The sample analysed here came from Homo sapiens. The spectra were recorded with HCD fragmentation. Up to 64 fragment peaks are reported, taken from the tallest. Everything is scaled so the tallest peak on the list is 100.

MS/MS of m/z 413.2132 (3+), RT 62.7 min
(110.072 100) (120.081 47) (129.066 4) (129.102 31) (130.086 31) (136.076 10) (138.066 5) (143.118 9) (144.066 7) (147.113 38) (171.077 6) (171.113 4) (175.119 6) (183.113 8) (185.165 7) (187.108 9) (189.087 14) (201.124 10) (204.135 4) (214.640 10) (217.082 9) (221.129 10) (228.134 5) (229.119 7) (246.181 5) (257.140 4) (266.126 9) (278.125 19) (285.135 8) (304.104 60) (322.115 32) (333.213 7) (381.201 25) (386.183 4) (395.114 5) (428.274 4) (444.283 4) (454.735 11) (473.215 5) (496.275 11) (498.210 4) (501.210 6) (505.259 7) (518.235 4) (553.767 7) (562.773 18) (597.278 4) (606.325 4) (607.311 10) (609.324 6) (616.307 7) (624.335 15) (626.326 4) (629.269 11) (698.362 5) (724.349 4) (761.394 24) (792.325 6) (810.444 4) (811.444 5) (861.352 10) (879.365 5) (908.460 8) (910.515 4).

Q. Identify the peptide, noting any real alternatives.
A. IN(+0.98)TFHQYSVK, 0.99

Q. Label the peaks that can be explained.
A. 110.072 imm(H); 120.081 imm(F); 129.102 y(1)-H2O; 130.086 y(1)-NH3; 136.076 imm(Y); 147.113 y(1); 187.108 int SV; 189.087 int N(+0.98)T-CO; 201.124 a(2); 217.082 int N(+0.98)T; 229.119 b(2); 246.181 y(2); 257.140 int FH-CO; 266.126 int HQ; 285.135 int FH; 333.213 y(3); 381.201 y(6) 2+; 386.183 int TFH; 454.735 y(7) 2+; 496.275 y(4); 501.210 int N(+0.98)TFH; 505.259 y(8) 2+; 553.767 y(9)-H2O 2+; 562.773 y(9) 2+; 606.325 y(5)-H2O; 607.311 y(5)-NH3; 624.335 y(5); 761.394 y(6); 908.460 y(7)